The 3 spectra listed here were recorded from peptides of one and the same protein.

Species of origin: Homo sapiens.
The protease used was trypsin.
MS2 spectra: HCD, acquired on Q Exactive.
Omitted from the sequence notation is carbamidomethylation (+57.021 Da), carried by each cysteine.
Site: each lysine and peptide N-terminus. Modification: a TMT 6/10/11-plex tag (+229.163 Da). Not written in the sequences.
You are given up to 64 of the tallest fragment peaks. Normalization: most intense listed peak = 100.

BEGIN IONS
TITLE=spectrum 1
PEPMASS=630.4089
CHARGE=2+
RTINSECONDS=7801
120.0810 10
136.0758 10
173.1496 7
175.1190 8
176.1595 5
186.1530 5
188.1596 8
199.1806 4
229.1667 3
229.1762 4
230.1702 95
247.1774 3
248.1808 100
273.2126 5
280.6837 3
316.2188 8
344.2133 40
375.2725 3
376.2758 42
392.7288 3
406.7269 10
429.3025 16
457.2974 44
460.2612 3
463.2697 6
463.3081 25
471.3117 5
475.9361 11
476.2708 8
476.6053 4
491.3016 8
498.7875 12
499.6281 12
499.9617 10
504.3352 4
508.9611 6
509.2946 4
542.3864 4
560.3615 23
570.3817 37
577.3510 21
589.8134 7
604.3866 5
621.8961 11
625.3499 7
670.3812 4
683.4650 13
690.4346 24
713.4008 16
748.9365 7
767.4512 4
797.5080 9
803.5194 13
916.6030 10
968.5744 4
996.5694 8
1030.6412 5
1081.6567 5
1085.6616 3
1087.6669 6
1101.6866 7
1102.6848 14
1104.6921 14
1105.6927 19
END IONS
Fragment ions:
376.2758,y1
463.3081,y2
577.3510,y3
690.4346,y4
803.5194,y5
916.6030,y6
344.2133,b1
457.2974,b2
570.3817,b3
683.4650,b4
797.5080,b5
316.2188,a1
429.3025,a2
542.3864,a3
621.8961,parent-NH3 2+
230.1702,intact tag
Leading candidate: NLILNSK (99%)

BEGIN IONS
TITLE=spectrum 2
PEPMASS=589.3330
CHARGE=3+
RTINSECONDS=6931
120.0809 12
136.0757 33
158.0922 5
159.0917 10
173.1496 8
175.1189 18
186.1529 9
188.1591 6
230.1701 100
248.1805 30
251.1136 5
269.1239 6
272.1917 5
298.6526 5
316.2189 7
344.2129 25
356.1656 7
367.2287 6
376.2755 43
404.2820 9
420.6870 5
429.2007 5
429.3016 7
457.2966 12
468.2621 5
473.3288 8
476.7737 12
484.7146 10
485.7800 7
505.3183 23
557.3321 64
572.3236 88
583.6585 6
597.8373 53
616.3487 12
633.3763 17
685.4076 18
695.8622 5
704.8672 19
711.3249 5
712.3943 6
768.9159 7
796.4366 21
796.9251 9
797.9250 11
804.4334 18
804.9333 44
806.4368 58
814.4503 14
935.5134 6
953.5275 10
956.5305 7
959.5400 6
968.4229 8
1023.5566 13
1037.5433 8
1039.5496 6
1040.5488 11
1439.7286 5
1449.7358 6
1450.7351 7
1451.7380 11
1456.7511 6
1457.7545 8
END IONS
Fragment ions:
376.2755,y1
505.3183,y2
633.3763,y3
796.4366,y4
476.7737,y5 2+
597.8373,y7 2+
344.2129,b1
457.2966,b2
572.3236,b3
685.4076,b4
814.4503,b5
485.7800,b6 2+
695.8622,b9 2+
616.3487,y3-NH3
935.5134,y5-NH3
468.2621,y5-NH3 2+
953.5275,b6-NH3
316.2189,a1
429.3016,a2
583.6585,parent-NH3 3+
136.0757,immonium Y
230.1701,intact tag
Leading candidate: NLDLERYQEK (99%)

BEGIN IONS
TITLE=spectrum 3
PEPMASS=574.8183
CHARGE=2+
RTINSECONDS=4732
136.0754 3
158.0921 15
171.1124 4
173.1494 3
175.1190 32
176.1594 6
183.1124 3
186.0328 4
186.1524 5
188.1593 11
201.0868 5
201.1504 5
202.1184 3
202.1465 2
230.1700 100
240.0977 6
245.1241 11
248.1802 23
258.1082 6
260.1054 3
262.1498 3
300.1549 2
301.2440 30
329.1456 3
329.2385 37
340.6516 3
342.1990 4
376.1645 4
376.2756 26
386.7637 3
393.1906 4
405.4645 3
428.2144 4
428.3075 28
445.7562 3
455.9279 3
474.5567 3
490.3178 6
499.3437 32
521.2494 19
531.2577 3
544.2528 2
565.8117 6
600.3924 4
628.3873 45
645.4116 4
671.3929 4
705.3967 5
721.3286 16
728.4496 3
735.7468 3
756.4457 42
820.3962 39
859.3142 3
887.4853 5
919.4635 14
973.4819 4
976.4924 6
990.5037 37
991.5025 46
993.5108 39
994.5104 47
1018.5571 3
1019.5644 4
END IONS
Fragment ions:
175.1190,y1
262.1498,y2
393.1906,y3
521.2494,y4
721.3286,y6
820.3962,y7
329.2385,b1
428.3075,b2
499.3437,b3
628.3873,b4
756.4457,b5
887.4853,b6
158.0921,y1-NH3
245.1241,y2-NH3
376.1645,y3-NH3
301.2440,a1
600.3924,a4
728.4496,a5
565.8117,parent-H2O 2+
171.1124,internal-VA
201.0868,internal-AE
240.0977,internal-EQ-H2O
258.1082,internal-EQ
260.1054,internal-QM
300.1549,internal-VAE
329.1456,internal-AEQ
428.2144,internal-VAEQ
230.1700,intact tag
Leading candidate: VVAEQMSR (99%)

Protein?
Microtubule-actin cross-linking factor 1, isoforms 1/2/3/4/5 (MACF1, Q9UPN3).